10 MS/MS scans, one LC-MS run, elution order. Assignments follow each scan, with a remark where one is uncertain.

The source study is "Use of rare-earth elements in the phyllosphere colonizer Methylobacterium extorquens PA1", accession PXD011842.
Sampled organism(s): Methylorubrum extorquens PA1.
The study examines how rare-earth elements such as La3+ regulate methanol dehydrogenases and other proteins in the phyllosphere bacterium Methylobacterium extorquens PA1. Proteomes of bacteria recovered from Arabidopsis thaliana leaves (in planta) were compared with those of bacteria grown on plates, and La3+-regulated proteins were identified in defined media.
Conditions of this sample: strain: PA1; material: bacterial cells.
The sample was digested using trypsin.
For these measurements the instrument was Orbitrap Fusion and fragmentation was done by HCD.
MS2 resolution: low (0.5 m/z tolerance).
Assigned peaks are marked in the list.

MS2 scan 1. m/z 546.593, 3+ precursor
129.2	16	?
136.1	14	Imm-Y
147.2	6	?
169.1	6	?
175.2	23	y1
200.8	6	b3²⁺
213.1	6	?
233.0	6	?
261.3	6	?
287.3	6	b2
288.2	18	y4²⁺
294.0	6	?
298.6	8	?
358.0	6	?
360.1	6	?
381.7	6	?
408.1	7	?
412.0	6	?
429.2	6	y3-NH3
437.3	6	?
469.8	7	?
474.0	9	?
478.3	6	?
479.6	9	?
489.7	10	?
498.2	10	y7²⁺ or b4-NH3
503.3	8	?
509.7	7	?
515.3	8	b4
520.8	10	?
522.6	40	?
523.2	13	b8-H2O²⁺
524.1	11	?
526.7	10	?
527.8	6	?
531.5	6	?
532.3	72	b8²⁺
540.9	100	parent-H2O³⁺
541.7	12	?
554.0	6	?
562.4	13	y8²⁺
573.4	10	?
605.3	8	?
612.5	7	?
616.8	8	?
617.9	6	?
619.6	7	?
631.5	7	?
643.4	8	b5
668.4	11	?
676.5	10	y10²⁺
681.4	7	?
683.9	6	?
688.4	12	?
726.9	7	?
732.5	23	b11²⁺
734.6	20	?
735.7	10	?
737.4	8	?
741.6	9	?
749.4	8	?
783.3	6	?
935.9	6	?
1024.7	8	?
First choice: [Carbamyl]-SRIDQYQEERDR, leaning, 75%
Precursor neutral mass: 1636.757 Da

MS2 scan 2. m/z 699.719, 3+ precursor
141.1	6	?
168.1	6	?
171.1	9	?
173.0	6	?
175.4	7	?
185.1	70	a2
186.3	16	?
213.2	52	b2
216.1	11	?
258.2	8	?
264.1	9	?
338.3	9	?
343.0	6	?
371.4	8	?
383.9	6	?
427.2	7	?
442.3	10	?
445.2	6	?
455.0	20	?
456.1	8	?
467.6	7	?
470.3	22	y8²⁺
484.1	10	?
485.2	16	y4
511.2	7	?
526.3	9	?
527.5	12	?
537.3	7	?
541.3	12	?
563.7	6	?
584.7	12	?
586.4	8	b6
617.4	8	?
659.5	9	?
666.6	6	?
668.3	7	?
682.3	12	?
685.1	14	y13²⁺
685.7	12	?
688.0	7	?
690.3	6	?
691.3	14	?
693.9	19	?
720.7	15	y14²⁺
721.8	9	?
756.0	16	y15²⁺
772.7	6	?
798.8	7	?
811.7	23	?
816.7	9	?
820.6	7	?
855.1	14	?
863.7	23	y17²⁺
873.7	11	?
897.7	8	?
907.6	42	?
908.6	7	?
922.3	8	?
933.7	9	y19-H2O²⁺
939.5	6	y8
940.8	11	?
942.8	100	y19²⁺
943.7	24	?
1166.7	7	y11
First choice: LVASSQAASDGGLPTKQPQIK selected as M+1, confident, 99%
Formula: C90H154N26O31
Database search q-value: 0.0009
Precursor neutral mass: 2096.135 Da (M+1 peak)

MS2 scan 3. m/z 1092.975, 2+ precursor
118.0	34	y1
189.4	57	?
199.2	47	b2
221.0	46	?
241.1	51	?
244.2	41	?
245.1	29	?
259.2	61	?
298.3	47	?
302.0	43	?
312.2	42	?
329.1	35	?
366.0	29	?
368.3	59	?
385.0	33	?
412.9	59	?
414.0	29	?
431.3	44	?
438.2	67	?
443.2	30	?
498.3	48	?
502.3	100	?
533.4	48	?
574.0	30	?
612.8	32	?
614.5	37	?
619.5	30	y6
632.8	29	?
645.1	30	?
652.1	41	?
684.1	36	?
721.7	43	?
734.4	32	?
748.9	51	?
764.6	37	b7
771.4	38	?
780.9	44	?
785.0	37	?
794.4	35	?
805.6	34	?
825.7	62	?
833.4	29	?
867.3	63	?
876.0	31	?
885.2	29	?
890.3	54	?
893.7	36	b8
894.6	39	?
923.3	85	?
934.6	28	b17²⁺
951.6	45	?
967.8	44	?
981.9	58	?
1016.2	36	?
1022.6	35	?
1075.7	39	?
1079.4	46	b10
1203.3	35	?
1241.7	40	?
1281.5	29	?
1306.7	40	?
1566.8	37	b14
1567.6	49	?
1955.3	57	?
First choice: VVSVEHIEGEDENEN[Deamidated]GEEAV, leaning, 75% / VVSVEHIEGEDEN[Deamidated]ENGEEAV, doubtful, 5%
The site of the modification is ambiguous.
Precursor neutral mass: 2183.935 Da

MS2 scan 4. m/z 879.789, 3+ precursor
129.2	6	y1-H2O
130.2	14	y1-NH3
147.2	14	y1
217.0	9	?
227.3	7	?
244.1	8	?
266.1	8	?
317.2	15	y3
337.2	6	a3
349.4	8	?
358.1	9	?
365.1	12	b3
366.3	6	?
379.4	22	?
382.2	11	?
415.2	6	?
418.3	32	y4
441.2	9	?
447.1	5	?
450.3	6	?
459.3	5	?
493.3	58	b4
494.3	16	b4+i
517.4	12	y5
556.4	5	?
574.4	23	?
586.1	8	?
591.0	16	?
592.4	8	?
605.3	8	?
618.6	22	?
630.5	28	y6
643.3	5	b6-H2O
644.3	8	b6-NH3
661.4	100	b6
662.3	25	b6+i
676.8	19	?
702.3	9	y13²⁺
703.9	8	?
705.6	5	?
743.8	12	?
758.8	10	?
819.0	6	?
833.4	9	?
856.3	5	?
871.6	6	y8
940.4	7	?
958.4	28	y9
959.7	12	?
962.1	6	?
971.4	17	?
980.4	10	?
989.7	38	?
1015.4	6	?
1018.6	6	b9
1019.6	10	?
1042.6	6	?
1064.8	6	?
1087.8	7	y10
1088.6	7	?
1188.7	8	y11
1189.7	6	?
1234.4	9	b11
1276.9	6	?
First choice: [Carbamyl]-AIHQPAPPYTDQSTESQILVTGIK, fairly confident, 85%
Formula: C116H185N31O39
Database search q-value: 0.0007
Source protein: ATP synthase subunit beta (atpD, A0A1S1P256)
Residues: 119-142
Organism: Methylorubrum extorquens
Precursor neutral mass: 2636.345 Da

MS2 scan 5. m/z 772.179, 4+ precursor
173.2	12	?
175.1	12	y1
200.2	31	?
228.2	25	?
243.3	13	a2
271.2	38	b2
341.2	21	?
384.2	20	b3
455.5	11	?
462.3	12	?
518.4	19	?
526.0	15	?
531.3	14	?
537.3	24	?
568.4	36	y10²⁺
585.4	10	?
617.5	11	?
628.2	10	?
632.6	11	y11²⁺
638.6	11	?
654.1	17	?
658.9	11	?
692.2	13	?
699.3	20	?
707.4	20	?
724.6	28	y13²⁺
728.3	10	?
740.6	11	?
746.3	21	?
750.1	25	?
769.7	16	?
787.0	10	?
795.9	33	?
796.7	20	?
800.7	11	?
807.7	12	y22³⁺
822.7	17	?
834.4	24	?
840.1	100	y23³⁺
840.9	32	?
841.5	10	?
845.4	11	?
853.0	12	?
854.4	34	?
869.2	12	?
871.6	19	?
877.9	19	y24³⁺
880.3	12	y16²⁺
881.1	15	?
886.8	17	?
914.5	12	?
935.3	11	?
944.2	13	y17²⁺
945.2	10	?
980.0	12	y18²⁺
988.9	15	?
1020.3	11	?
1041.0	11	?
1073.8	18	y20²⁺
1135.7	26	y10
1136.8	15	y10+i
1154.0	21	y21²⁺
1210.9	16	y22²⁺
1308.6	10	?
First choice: [Carbamyl]-NIIANPNC[Carbamidomethyl]STAQLVVALKPLHEAATIKR, leaning, 80%
Precursor neutral mass: 3084.687 Da

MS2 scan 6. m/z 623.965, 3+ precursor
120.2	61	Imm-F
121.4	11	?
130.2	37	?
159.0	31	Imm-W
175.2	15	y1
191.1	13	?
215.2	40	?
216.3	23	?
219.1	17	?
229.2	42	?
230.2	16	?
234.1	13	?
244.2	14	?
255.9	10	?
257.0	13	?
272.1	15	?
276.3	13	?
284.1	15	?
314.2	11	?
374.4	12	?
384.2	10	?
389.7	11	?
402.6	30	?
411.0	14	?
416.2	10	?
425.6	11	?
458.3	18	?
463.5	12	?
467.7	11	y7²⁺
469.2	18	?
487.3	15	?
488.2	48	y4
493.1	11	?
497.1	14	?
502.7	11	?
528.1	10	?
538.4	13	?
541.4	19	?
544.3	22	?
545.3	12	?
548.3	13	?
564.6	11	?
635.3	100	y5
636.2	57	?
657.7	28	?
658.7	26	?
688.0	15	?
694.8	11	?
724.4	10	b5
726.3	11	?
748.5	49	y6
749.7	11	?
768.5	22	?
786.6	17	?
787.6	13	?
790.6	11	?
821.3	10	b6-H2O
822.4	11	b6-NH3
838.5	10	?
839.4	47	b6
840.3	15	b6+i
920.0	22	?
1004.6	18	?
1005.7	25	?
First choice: [Carbamyl]-QTHWQDPWLFAQNR, leaning, 70%
Precursor neutral mass: 1868.873 Da

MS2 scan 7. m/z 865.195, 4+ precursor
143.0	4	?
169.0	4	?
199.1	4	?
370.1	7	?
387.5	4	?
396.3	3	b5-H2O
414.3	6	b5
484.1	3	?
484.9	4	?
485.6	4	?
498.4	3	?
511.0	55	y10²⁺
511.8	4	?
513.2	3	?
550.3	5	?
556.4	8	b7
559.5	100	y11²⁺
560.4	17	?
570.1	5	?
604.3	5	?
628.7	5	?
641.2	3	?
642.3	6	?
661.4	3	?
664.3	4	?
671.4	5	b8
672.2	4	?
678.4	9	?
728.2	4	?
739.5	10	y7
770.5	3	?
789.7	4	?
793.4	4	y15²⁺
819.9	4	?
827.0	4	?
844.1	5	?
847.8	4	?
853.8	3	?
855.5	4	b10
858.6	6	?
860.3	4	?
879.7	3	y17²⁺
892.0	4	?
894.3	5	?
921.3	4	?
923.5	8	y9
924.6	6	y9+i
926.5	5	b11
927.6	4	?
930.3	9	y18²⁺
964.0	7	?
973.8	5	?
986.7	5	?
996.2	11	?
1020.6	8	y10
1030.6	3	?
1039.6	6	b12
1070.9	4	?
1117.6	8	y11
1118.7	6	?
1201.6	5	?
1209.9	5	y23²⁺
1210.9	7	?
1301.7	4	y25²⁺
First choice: AAAAEAADPSALPAFLMTATRNPTPPPSPEAPVAR selected as M+1, fairly confident, 85%
Formula: C152H242N42O48S
Precursor neutral mass: 3456.751 Da (M+1 peak)

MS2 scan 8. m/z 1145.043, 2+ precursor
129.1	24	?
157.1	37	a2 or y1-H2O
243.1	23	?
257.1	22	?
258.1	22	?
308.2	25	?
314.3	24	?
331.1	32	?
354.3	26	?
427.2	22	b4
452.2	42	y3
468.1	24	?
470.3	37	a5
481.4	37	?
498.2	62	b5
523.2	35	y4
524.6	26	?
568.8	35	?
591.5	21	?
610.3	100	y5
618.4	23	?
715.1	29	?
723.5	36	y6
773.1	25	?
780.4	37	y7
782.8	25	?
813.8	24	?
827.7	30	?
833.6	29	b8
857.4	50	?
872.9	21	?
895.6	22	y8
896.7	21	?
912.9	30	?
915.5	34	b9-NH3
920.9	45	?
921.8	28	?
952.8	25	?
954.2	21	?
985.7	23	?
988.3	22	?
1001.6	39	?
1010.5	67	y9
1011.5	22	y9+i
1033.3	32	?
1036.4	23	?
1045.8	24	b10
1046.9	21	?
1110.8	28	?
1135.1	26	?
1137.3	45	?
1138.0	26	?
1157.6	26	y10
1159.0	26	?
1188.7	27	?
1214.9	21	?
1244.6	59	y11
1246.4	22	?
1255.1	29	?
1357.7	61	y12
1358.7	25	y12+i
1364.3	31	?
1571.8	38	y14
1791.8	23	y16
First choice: ALQNAGYDVLSFDN[Deamidated]GLSAYNR, confident, 99%
Formula: C100H149N27O35
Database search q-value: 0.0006
Source protein: Response regulator (BK022_11570, A0A1S1P663)
Residues: 19-39
Organism: Methylorubrum extorquens
Precursor neutral mass: 2288.071 Da

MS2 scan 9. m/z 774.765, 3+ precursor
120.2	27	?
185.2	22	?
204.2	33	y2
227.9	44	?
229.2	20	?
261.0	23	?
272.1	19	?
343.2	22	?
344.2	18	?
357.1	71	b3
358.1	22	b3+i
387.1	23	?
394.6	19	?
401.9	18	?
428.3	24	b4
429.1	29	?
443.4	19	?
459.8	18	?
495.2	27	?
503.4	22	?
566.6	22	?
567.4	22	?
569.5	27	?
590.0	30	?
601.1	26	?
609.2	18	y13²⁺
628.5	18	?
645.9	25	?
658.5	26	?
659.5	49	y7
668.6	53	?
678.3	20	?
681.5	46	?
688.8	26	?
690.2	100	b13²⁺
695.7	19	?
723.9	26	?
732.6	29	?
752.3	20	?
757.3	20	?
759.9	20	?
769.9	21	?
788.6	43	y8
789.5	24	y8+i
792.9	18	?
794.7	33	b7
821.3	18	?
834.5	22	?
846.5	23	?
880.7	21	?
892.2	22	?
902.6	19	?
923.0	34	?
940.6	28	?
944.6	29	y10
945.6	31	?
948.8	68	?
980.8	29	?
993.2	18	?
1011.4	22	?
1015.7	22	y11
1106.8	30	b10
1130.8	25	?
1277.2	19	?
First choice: [Carbamyl]-ALEAPIRQIASNAGVEGSIVVGK, fairly confident, 85%
Formula: C100H172N30O33
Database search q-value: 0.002
Precursor neutral mass: 2321.273 Da

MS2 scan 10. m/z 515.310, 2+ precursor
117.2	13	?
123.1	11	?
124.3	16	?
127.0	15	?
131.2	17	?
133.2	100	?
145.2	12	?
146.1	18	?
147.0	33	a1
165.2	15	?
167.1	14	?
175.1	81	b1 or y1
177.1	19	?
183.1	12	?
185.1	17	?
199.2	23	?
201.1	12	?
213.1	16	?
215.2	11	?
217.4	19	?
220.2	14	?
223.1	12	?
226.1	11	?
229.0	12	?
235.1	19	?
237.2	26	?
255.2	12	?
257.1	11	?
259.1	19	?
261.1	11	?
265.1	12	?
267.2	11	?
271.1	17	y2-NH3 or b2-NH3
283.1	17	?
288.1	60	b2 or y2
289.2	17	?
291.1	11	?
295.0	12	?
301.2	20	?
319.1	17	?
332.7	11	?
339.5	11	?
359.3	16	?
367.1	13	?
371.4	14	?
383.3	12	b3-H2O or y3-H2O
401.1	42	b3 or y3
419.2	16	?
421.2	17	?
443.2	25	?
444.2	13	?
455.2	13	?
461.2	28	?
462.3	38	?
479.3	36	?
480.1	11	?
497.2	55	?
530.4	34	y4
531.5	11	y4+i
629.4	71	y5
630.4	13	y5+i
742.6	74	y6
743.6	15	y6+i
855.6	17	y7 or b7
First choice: [Carbamyl]-MLLVEIIR, fairly confident, 85%
Formula: C46H84N12O12S
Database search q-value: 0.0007
Precursor neutral mass: 1028.605 Da